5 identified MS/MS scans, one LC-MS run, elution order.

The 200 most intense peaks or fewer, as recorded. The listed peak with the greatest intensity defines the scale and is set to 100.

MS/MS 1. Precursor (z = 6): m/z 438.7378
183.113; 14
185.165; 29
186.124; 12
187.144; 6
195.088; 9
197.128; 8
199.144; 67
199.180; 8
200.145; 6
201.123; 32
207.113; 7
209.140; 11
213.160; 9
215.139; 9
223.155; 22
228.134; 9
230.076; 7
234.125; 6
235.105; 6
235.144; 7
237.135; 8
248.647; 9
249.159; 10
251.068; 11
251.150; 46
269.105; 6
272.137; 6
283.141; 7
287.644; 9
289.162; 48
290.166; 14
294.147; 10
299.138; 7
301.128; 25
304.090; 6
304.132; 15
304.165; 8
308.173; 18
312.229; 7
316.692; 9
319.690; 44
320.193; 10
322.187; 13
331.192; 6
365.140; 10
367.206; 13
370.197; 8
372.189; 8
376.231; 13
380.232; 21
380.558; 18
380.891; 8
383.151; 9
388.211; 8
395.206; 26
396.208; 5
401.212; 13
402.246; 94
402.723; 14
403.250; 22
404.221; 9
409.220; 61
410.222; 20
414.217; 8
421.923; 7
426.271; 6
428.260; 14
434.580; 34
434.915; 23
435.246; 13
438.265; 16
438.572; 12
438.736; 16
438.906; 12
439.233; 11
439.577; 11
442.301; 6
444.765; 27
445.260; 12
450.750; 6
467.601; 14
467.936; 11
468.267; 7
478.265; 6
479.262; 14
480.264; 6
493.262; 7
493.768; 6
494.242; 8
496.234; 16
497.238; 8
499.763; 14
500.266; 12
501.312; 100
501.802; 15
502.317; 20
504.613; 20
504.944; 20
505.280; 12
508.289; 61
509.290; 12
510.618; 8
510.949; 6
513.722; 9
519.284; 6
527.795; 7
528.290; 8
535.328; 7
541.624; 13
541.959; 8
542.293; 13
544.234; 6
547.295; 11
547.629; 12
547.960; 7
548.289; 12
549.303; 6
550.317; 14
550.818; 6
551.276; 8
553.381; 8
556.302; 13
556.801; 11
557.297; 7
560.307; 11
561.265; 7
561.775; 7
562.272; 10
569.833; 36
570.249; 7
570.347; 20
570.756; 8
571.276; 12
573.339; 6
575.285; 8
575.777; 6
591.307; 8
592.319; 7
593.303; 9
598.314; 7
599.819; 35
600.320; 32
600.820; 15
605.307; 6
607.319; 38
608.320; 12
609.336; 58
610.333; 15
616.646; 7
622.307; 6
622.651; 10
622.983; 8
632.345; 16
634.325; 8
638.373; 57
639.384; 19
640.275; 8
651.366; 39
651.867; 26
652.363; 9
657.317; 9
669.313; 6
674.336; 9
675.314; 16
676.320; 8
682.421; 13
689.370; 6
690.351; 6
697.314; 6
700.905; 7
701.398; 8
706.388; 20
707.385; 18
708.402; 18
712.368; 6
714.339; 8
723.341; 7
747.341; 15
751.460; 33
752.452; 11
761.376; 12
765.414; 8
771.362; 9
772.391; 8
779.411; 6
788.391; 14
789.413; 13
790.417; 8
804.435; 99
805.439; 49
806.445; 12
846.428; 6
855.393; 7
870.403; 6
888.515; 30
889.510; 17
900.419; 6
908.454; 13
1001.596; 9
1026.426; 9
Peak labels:
199.144  b2
200.145  b2 13C
228.134  internal LGG
272.137  y3-NH3
289.162  y3
290.166  y3 13C
312.229  b3
319.690  y6++
320.193  y6++ 13C
372.189  internal GKEG
376.231  y7++
388.211  internal HLH
402.246  y4
403.250  y4 13C
426.271  b4
434.580  y11+++
434.915  y11+++ 13C
435.246  y11+++ 13C2
438.572  parent^6
438.736  parent^6 13C
438.906  parent^6 13C2
444.765  y8++
467.601  y12+++
467.936  y12+++ 13C
468.267  y12+++ 13C2
501.312  y5
502.317  y5 13C
510.618  y13+++
510.949  y13+++ 13C
551.276  internal YHLH
569.833  y10++
598.314  b6
634.325  y17+++
638.373  y6
651.366  y11++
651.867  y11++ 13C
700.905  y12++
708.402  b7-H2O
751.460  y7
765.414  y13++
772.391  y21+++
888.515  y8
1001.596  y9
ID: VVINDGKEGGQEVYHLHIHVLGGR as its M+1 isotope
Confidence: fairly high
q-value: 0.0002 | Precursor neutral mass: 2626.383 Da (M+1 peak)

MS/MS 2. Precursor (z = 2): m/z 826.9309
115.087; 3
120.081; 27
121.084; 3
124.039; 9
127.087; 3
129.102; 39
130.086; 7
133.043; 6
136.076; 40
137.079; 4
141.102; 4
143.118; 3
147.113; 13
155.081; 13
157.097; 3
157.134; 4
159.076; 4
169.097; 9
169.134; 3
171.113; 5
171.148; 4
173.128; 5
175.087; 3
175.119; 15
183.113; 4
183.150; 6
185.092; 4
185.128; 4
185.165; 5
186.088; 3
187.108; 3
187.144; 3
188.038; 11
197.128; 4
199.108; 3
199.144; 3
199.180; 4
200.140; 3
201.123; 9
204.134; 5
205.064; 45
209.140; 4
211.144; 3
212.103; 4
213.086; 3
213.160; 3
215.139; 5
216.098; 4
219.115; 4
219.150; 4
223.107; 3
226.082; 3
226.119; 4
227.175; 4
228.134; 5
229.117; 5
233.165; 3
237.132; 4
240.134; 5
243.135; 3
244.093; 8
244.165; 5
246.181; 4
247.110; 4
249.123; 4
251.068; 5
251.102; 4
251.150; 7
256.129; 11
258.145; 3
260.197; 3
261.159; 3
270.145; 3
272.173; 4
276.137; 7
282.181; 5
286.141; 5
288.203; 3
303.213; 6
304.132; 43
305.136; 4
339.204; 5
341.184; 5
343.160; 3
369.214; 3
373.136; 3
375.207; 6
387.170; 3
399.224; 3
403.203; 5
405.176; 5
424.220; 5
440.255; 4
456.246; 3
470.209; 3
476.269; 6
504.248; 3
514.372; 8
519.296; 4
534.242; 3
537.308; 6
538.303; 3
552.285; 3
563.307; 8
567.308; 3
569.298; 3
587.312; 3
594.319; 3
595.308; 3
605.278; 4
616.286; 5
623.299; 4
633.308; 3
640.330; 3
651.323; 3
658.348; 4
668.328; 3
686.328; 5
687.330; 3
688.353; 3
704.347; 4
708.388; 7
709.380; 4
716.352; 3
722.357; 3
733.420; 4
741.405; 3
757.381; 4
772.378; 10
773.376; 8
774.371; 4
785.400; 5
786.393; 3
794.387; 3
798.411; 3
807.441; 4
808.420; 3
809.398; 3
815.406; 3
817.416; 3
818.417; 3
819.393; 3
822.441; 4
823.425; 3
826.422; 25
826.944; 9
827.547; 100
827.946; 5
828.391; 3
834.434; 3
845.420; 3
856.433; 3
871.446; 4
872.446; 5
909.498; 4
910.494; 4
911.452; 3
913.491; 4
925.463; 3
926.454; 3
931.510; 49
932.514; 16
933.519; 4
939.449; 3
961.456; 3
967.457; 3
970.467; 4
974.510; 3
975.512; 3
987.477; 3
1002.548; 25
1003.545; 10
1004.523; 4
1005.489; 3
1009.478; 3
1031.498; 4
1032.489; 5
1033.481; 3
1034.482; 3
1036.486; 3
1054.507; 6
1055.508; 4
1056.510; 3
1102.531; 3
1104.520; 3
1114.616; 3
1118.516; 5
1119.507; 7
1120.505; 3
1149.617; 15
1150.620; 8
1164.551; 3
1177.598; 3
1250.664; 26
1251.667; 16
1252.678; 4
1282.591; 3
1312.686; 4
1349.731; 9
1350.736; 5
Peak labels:
120.081  F immonium
121.084  F immonium 13C
129.102  y1-H2O
130.086  y1-NH3
147.113  y1
205.064  b2
240.134  b3-CH4SO
246.181  y2
256.129  internal PTG
258.145  internal GLS
270.145  internal APT
276.137  a3
304.132  b3
305.136  b3 13C
339.204  b4-CH4SO
369.214  internal PTGL
375.207  a4
403.203  b4
456.246  internal PTGLS
476.269  y4
504.248  b5
563.307  y5
633.308  b6-H2O
651.323  b6
704.347  b7-H2O
722.357  b7
818.417  parent-NH3++
931.510  y9
932.514  y9 13C
933.519  y9 13C2
1002.548  y10
1003.545  y10 13C
1149.617  y11
1150.620  y11 13C
1177.598  b12
1250.664  y12
1251.667  y12 13C
1252.678  y12 13C2
1349.731  y13
1350.736  y13 13C
ID: GM(+15.99)VVTFAPTGLSTEVK
Confidence: high
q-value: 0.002 | Precursor neutral mass: 1651.847 Da

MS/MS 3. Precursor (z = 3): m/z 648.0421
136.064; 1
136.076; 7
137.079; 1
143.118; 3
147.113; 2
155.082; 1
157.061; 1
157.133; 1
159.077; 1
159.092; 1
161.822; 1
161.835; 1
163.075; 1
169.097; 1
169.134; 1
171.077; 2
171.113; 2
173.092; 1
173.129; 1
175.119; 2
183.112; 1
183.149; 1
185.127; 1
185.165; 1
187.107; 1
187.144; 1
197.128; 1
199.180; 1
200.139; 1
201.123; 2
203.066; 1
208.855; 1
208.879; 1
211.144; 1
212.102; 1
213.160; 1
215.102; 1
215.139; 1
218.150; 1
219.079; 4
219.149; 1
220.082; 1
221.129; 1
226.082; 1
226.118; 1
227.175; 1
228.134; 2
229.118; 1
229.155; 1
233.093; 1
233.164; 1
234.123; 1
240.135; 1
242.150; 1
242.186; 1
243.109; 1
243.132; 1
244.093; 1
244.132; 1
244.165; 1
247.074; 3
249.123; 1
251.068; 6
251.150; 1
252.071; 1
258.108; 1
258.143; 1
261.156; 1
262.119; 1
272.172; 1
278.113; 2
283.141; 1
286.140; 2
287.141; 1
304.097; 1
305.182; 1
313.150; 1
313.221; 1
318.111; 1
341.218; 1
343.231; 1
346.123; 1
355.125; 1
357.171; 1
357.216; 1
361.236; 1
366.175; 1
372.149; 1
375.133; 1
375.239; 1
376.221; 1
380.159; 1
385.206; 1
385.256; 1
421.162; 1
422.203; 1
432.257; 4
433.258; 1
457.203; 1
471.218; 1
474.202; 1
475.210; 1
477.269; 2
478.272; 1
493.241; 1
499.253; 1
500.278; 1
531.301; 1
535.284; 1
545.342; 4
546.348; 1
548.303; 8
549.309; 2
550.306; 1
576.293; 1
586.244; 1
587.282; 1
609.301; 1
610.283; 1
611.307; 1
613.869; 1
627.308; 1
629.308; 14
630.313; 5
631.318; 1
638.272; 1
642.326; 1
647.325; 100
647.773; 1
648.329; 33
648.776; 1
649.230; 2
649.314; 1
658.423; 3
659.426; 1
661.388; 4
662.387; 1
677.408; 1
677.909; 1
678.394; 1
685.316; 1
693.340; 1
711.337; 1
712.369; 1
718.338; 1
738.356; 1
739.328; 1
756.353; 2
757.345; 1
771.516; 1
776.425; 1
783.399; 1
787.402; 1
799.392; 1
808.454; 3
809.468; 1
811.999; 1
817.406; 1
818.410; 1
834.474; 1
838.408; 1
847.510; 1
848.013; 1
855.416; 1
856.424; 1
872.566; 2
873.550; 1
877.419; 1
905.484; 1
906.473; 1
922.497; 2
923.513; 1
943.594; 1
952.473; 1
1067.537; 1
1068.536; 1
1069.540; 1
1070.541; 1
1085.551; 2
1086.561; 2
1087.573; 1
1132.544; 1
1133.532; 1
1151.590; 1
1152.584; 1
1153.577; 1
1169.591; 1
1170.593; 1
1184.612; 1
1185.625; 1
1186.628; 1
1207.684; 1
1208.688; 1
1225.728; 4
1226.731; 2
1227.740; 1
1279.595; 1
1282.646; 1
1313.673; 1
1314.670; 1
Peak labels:
175.119  y1
219.079  a2
220.082  a2 13C
228.134  internal AGV
240.135  internal IGS-H2O
247.074  b2
258.143  internal IGS
283.141  internal PNA
318.111  b3
341.218  internal AGVL
357.216  internal AATL
375.133  b4
375.239  y3
432.257  y4
433.258  y4 13C
474.202  b5
475.210  b5 13C
499.253  b10++
545.342  y5
546.348  y5 13C
576.293  b12-H2O++
587.282  b6
658.423  y6
659.426  y6 13C
677.408  y13++
677.909  y13++ 13C
771.516  y7
811.999  y16++
847.510  y17++
848.013  y17++ 13C
872.566  y8
943.594  y9
1068.536  b11
1069.540  b11 13C
1070.541  b11 13C2
1151.590  b12-H2O
1152.584  b12-H2O 13C
1153.577  b12-H2O 13C2
1169.591  b12
1170.593  b12 13C
1225.728  y12
1226.731  y12 13C
1227.740  y12 13C2
ID: DMAGVLKPNAATLLIGSLR as its M+2 isotope
Confidence: high
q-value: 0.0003 | Precursor neutral mass: 1941.104 Da (M+2 peak)

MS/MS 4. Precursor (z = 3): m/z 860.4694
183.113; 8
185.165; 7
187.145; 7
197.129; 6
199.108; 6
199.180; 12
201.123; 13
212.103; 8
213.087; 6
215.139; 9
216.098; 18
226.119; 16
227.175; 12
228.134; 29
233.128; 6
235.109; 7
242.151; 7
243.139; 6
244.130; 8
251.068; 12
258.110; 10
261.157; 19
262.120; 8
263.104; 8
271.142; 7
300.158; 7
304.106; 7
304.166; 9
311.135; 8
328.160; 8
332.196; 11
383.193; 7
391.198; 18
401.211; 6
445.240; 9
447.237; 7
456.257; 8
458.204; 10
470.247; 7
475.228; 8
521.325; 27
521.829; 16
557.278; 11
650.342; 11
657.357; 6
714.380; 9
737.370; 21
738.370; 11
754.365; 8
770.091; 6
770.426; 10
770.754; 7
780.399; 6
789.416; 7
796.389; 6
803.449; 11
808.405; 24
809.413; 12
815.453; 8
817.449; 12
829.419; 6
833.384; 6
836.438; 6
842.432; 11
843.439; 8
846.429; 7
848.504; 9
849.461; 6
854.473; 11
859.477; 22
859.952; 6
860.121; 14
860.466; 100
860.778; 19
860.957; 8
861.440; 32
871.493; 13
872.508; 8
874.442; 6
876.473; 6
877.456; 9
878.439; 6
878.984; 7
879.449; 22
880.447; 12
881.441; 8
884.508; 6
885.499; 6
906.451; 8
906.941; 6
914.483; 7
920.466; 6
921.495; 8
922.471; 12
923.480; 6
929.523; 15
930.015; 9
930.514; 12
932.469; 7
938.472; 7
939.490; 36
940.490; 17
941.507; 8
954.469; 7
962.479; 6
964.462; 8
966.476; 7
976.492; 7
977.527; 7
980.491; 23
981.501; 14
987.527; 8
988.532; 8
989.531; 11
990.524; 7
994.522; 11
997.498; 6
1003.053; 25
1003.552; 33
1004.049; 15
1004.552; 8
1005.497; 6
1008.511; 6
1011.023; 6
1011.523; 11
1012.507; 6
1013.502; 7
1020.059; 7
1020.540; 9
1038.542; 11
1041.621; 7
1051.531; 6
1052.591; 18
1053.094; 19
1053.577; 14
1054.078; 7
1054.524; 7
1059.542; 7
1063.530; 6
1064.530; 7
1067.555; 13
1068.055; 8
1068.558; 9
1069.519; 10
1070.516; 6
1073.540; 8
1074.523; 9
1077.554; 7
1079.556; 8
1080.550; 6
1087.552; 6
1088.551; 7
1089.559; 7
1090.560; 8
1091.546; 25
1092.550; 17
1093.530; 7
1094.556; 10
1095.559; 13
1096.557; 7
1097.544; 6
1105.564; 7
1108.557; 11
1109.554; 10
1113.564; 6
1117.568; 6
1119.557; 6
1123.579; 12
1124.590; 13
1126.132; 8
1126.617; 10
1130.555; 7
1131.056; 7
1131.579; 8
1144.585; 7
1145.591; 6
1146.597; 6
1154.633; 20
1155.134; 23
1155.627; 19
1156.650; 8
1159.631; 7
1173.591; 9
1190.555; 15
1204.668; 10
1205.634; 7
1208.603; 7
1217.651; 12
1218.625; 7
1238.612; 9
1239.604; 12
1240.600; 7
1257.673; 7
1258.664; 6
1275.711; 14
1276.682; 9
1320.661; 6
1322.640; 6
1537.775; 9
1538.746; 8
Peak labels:
244.130  y2-NH3
261.157  y2
271.142  b3
304.166  internal VGF
311.135  b4-NH3
328.160  b4
332.196  y3
447.237  a5
458.204  b5-NH3
475.228  b5
521.325  y9++
521.829  y9++ 13C
557.278  b6-NH3
770.091  y20+++
770.426  y20+++ 13C
770.754  y20+++ 13C2
854.473  parent-NH3+++
878.984  y15++
929.523  y16++
954.469  b17++
994.522  y17-NH3++
1003.053  y17++
1003.552  y17++ 13C
1004.049  y17++ 13C2
1004.552  y17++ 13C3
1011.023  b18++
1011.523  b18++ 13C
1041.621  y9
1052.591  y18++
1053.094  y18++ 13C
1067.555  b19++
1068.055  b19++ 13C
1068.558  b19++ 13C2
1079.556  b10
1126.132  y19++
1154.633  y20++
1155.134  y20++ 13C
1155.627  y20++ 13C2
1156.650  y10
1159.631  b21++
1208.603  b11
1537.775  b14
ID: GNVGFVFTKEELTDVRDLILANK as its M+1 isotope
Confidence: high
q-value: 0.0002 | Precursor neutral mass: 2578.386 Da (M+1 peak)

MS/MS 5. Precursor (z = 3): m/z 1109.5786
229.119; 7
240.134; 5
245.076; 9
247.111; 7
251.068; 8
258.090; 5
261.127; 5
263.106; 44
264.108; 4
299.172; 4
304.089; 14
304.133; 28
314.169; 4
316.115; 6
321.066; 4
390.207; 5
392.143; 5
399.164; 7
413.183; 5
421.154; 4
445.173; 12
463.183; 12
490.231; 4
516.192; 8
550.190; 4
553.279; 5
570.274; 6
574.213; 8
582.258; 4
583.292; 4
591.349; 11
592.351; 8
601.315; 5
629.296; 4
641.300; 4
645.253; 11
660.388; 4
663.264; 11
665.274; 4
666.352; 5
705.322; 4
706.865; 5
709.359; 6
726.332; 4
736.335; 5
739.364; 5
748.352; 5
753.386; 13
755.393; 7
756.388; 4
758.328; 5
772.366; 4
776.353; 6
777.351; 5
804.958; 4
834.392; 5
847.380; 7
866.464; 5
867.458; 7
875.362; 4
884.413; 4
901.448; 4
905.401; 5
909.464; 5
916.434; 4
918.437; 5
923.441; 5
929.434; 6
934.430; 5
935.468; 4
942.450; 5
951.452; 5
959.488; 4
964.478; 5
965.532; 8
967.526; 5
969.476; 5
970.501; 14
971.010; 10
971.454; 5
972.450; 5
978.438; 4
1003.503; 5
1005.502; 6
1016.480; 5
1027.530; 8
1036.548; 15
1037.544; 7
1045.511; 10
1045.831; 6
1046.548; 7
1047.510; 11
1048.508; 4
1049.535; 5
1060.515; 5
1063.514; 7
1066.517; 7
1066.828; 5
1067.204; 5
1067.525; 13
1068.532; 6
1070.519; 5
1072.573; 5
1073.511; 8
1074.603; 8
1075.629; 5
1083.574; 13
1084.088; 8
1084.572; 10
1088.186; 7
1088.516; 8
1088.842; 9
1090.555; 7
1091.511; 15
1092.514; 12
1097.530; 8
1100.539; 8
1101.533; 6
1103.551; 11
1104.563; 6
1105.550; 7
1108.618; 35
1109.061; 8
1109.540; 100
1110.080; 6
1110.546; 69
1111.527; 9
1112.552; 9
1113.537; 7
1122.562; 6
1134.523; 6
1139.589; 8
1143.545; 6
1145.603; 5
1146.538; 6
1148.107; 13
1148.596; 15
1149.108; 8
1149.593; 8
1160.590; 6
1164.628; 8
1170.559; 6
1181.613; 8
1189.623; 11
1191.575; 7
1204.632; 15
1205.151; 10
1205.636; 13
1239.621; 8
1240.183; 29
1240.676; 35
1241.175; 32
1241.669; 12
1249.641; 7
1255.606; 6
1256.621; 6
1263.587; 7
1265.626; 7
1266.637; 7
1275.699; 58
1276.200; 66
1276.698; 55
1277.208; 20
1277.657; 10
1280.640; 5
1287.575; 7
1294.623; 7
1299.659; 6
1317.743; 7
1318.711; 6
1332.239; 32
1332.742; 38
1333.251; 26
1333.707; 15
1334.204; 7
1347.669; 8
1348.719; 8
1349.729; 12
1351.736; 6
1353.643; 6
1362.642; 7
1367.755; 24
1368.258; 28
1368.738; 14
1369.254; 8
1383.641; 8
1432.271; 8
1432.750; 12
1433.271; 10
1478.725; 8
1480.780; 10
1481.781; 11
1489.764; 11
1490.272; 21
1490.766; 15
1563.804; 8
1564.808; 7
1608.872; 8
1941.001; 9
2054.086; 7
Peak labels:
314.169  internal EAI
316.115  internal DEA
392.143  internal FDE
445.173  b4-H2O
463.183  b4
574.213  b5-H2O
645.253  b6-H2O
660.388  y5
663.264  b6
748.352  a7
758.328  b7-H2O
776.353  b7
777.351  b7 13C
804.958  y13++
847.380  b8
923.441  b17++
970.501  y16++
971.010  y16++ 13C
1060.515  b19-NH3++
1074.603  y18-H2O++
1083.574  y18++
1103.551  parent-NH3+++
1139.589  y19-NH3++
1148.107  y19++
1204.632  y20++
1240.183  y21++
1240.676  y21++ 13C
1241.175  y21++ 13C2
1241.669  y21++ 13C3
1255.606  b12-H2O
1275.699  y22++
1276.200  y22++ 13C
1276.698  y22++ 13C2
1277.208  y22++ 13C3
1317.743  y11
1332.239  y23++
1332.742  y23++ 13C
1333.251  y23++ 13C2
1367.755  y24++
1368.258  y24++ 13C
1432.271  y25++
1480.780  y26-H2O++
1489.764  y26++
1490.272  y26++ 13C
1490.766  y26++ 13C2
ID: EAFDEAIAALELLSEDKYKDSTLIMQLLR as its M+1 isotope
Confidence: fairly high
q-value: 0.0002 | Precursor neutral mass: 3325.714 Da (M+1 peak)

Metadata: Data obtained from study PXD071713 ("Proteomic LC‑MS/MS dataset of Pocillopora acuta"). The sample was obtained from Pocillopora acuta. The study asks which coral proteins change at the onset of metamorphosis, from swimming planula to the metamorphosis-committed settler (stage 4). Pools of larvae from distinct brooding Pocillopora acuta parent colonies were sampled at both stages to consider maternal carry-over effects. Sample conditions: material: whole larvae (pool of 10); time: planula larva. enzyme=trypsin. Instrument: Q Exactive HF (fragmentation by HCD).